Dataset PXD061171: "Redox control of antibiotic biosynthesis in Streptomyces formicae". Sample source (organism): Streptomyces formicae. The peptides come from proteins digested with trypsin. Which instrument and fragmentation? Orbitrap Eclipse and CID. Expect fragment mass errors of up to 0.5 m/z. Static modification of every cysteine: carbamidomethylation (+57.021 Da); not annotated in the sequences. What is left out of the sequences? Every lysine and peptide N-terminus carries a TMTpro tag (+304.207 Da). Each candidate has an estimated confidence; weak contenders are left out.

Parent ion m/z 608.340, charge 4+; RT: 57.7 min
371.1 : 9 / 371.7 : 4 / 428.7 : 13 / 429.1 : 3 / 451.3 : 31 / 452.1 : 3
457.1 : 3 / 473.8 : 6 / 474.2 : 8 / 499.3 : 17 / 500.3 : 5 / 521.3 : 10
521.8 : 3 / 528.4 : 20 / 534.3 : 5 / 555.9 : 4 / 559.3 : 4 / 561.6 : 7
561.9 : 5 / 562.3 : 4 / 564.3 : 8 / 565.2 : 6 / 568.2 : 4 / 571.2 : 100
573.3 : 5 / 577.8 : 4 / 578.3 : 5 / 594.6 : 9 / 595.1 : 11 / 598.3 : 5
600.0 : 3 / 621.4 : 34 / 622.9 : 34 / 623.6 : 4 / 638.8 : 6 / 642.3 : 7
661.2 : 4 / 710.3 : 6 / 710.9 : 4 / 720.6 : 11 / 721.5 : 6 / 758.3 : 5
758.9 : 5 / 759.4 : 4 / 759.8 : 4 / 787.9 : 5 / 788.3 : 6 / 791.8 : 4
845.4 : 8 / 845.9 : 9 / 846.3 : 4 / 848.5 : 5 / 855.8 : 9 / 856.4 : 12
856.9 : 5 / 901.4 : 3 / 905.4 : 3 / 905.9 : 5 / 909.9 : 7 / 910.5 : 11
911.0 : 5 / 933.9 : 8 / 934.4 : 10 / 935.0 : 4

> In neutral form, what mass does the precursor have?
The calculation (m/z − 1.00728) × 4 returns 2429.331 Da.

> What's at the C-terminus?
Lysine (K).

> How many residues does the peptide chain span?
Peptide length = 16 residues.

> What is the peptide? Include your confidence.
GHIEDGQIQHYQVGLK, near certain

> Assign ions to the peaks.
571.2  b12+++
622.9  b14+++
621.4  y3
451.3  y1
528.4  b11+++
499.3  b2
428.7  b5++
910.5  y13++
720.6  y4
521.3  b7++
934.4  b14++
371.1  b4++
855.8  b12++
845.9  y12++
721.5  y4 isotope
787.9  y11++
848.5  y5
500.3  b2 isotope
791.8  b11++
577.8  b8++
452.1  y1 isotope

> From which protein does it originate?
Dodecin (COG3360) Flavin-binding (KY5_7463c, A0A291QL89), residues 47 to 62.

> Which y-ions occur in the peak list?
y1, y3, y4, y5, y11, y12 and y13.

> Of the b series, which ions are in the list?
b2, b4, b5, b7, b8, b11, b12 and b14.

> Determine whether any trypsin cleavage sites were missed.
There are none.